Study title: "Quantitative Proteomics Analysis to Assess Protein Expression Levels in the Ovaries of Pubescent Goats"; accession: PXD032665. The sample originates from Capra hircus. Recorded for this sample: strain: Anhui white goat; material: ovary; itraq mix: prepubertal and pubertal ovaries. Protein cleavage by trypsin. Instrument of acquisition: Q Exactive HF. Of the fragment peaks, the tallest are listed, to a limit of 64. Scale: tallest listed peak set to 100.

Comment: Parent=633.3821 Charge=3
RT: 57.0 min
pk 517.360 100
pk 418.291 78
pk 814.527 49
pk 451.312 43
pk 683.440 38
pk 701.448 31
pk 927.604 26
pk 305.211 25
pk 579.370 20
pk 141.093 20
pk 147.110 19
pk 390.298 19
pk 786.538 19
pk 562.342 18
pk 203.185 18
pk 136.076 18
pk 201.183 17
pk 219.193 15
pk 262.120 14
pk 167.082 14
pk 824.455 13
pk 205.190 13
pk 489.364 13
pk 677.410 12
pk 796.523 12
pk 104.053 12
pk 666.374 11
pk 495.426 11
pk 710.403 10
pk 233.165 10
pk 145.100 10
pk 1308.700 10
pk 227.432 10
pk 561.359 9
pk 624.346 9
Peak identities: y1 +K[iTRAQ8plex] = 451.312, y2 +Q = 579.370, y3 +M = 710.403, y4 +N = 824.455, b1 +[iTRAQ8plex]-I = 418.291, b2 +V = 517.360, b4 +PS = 701.448, b5 +L = 814.527, b6 +L = 927.604, y2-H2O = 561.359, y2-NH3 = 562.342, b4-H2O = 683.440, b5-H2O = 796.523, a1 = 390.298, a2 = 489.364, Imm-M = 104.053, intact tag = 305.211
Peptide call: [iTRAQ8plex]-IVPSLLFNMQK[iTRAQ8plex], secure
Formula: C74[13C]14H148N20[15N]2O21S
Error: -4.0 ppm
Matched intensity: 68%
Bond coverage: 9 of 10
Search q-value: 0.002
Residues whose order the peaks leave open: P3-S4